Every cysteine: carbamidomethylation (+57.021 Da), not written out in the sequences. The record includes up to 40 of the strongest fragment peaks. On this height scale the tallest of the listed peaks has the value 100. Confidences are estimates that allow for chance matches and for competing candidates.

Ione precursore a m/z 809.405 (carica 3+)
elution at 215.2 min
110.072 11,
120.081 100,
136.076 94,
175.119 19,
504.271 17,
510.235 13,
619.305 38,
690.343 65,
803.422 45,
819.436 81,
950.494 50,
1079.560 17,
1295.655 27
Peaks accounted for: {"H immonium": 110.072, "F immonium": 120.081, "Y immonium": 136.076, "y1": 175.119, "y4": 504.271, "b5": 510.235, "y5": 619.305, "y6": 690.343, "y7": 803.422, "b8": 819.436, "y8": 950.494, "b10": 1079.560, "b12-H2O": 1295.655}
Proposed peptide: DSGLHPLVPYFSYFIADEVTR
Chance of being right: 0.90
PTMs: none
Chemical formula: C114H164N26O33
Monoisotopic mass: 2425.1954 Da
Matched intensity: 100%
Bonds covered: 9 of 20
Measured neutral mass: 2425.193 Da
Residues whose order the peaks leave open: D1-H5, P6-V8, P9-Y10, F11-Y13, E18-T20

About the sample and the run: The proteins were cleaved with trypsin. Instrument used: Q Exactive.